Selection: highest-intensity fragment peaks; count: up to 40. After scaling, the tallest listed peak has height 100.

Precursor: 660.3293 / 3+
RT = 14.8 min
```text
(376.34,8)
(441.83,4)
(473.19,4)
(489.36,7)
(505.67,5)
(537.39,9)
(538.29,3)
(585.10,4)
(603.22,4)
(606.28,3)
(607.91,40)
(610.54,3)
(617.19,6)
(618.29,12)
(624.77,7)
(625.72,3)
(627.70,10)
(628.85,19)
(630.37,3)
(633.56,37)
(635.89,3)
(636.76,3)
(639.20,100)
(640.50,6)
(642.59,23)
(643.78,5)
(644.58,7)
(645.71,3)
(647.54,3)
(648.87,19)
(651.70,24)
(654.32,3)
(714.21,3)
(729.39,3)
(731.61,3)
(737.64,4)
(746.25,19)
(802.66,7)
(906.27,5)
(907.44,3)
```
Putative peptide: [TMT6plex]-M[Oxidation]ETSHNQC[Carbamidomethyl]QELK[TMT6plex]
Posterior probability: 0.99
Modifications: a TMT 6/10/11-plex tag on the N-terminus, oxidation on M1, carbamidomethylation on C8 and a TMT 6/10/11-plex tag on K12; Calculated monoisotopic mass: 1977.9654 Da; Explained intensity: 15%; Bonds covered: 5 of 11; Protein match: CAP-Gly domain-containing linker protein 1 (CLIP1, P30622)
Peaks accounted for: y2 (489.36); y3 (618.29); y5 (906.27); b6++ (473.19); b7++ (537.39); b8++ (617.19); y4 or b10++ (746.25); y5 iso1 (907.44)

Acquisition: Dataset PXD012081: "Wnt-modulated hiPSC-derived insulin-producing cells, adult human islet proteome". The sample comes from Homo sapiens. The digest was prepared with trypsin. Setup: Orbitrap Fusion, CID. Expect fragment mass errors of up to 0.5 m/z.